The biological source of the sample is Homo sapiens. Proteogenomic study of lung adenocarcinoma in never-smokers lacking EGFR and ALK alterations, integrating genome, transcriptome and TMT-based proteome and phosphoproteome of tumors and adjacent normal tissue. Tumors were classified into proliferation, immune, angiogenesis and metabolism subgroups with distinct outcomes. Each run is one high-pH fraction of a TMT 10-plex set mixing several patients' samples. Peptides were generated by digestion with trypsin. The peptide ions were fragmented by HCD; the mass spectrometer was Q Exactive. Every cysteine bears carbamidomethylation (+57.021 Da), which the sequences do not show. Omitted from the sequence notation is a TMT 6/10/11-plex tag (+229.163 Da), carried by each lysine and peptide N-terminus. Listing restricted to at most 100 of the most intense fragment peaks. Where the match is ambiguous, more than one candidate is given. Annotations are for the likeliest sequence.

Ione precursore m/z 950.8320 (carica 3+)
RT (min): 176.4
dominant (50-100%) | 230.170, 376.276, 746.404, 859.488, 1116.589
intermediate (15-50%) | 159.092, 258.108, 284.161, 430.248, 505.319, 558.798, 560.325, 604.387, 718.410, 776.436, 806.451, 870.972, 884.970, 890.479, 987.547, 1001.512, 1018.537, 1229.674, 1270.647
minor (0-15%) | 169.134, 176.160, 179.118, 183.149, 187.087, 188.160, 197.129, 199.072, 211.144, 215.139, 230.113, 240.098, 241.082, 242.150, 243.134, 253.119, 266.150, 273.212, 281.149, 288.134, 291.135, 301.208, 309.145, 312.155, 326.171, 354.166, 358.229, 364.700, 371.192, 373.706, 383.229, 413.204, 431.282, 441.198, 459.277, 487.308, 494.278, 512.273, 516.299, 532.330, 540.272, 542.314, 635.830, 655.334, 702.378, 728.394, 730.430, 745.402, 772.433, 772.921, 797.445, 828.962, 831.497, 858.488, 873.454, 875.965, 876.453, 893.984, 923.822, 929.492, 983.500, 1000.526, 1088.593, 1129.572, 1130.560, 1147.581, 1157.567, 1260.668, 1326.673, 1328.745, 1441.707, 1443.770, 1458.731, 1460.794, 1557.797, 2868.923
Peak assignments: 376.276 -> y1 | 505.319 -> y2 | 604.387 -> y3 | 776.436 -> y5 | 890.479 -> y6 | 1018.537 -> y7 | 1147.581 -> y8 | 1260.668 -> y9 | 301.208 -> b1 | 358.229 -> b2 | 459.277 -> b3 | 560.325 -> b4 | 746.404 -> b5 | 859.488 -> b6 | 987.547 -> b7 | 1116.589 -> b8 | 1229.674 -> b9 | 1328.745 -> b10 | 1443.770 -> b11 | 487.308 -> y2-H2O | 873.454 -> y6-NH3 | 1000.526 -> y7-H2O | 1001.512 -> y7-NH3 | 1129.572 -> y8-H2O | 1130.560 -> y8-NH3 | 1458.731 -> y11-CH4SO | 1557.797 -> y12-CH4SO | 542.314 -> b4-H2O | 728.394 -> b5-H2O | 273.212 -> a1 | 431.282 -> a3 | 532.330 -> a4 | 718.410 -> a5 | 831.497 -> a6 | 1088.593 -> a8 | 929.492 -> precursor-CH4SO^3 | 215.139 -> EI-CO internal | 230.113 -> QE-CO internal | 240.098 -> QE-H2O internal | 242.150 -> IQ internal | 243.134 -> EI internal | 258.108 -> QE internal | 288.134 -> TW internal | 371.192 -> IQE internal | 159.092 -> imm(W) | 230.170 -> cleaved tag
Candidates:
  AGTTWIQEIVDM(+15.99)IEQNGDVEK	good
Modifications: oxidation on M12 | Monoisotopic mass: 2849.4523 Da | Share of listed intensity explained: 70% | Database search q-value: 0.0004 | Protein's organism: Homo sapiens | Residues the ladder does not order: G17-D18